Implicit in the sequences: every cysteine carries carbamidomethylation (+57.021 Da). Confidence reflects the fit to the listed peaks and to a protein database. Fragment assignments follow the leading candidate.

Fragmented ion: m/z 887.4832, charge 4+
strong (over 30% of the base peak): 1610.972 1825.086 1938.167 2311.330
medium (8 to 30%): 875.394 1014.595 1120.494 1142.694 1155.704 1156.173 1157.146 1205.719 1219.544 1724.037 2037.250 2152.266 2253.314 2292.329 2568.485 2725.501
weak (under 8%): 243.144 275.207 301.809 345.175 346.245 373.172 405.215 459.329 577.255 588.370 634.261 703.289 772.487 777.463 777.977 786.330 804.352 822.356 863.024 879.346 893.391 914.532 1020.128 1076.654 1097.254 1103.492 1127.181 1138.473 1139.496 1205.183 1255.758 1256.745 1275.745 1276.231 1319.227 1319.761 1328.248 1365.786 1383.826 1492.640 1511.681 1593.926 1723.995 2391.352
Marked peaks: 243.144 = internal KN, 275.207 = y2, 345.175 = internal SGTV, 346.245 = y3, 373.172 = internal VGTD, 405.215 = b3, 459.329 = y4, 577.255 = b5, 588.370 = y5, 772.487 = y7, 777.463 = y14++, 804.352 = b8-H2O, 822.356 = b8, 875.394 = b9-H2O, 893.391 = b9, 1014.595 = y9, 1076.654 = y20++, 1120.494 = b12-H2O, 1127.181 = y21++, 1142.694 = y10, 1219.544 = b13-H2O, 1255.758 = y11, 1275.745 = y25-NH3++, 1319.227 = y26-NH3++, 1383.826 = y12, 1492.640 = b16-H2O, 1593.926 = y15-NH3, 1610.972 = y15, 1724.037 = y16, 1825.086 = y17, 1938.167 = y18, 2037.250 = y19, 2152.266 = y20, 2253.314 = y21, 2292.329 = y22-H2O, 2391.352 = y23-H2O, 2725.501 = y27
Best hit: IQYGDGSTASGTVGTDVITLGGLQIKNQAIELAKK (confident)
Modifications: none; Formula: C154H260N42O53; Calculated mass: 3545.8941 Da; Matched intensity: 65%; From protein: Peptidase A1 domain-containing protein (SMACR_07843, A0A8S8ZLD4); Taxon: Sordaria macrospora; Neutral mass: 3545.904 Da; Order taken from the database: I1-Y3, G4-D5, G6-T8, S10-G14, G22-L23, N27-Q28, A29-I30

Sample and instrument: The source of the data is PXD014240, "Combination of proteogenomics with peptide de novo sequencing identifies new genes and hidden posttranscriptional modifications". Species: Sordaria macrospora. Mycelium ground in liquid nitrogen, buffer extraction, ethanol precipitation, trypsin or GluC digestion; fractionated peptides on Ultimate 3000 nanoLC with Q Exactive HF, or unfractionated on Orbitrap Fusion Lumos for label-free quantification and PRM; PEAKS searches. Recorded for this sample: strain: R19027 (wild type); genotype: wild type; genome: PRJNA391581; material: mycelium; time: 7 days; medium: BMM liquid medium; method: trypsin digestion, pH 8. The peptides result from digestion with trypsin.